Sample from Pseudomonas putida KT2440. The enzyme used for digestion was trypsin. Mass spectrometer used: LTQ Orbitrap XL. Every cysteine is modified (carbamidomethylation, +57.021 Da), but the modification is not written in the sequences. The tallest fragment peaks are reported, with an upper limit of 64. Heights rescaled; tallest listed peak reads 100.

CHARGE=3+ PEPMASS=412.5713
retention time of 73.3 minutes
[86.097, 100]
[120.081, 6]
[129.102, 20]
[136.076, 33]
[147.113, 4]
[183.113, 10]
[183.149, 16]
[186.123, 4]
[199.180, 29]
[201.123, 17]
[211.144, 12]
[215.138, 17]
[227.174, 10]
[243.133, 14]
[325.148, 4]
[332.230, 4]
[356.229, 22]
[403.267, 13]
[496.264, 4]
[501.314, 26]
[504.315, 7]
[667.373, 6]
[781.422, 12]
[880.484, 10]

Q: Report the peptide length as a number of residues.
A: 11 amino acid residues.

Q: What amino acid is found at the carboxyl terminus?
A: The residue is lysine (K).

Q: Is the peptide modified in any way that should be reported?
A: No reportable modification.

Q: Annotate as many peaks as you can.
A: 86.097 -> immonium L/I, 129.102 -> y1-H2O, 136.076 -> immonium Y, 147.113 -> y1, 186.123 -> int(GK), 199.180 -> a2, 215.138 -> int(LE-CO), 227.174 -> b2, 243.133 -> int(LE), 332.230 -> y3, 403.267 -> y4, 496.264 -> y9-H2O 2+, 504.315 -> y5, 667.373 -> y6, 781.422 -> y7, 880.484 -> y8

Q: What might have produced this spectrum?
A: ILEVNYTAGKK (confidence 99%)

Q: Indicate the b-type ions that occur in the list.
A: b2.

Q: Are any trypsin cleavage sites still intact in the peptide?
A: Missed cleavages: 1; C-terminal to K10.

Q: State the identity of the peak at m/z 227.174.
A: mz=227.174; ion=b2; description=the first 2 residues (IL), charge 1+

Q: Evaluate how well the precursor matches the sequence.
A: The theoretical value, m/z 412.5713, yields a relative error of -0.1 ppm.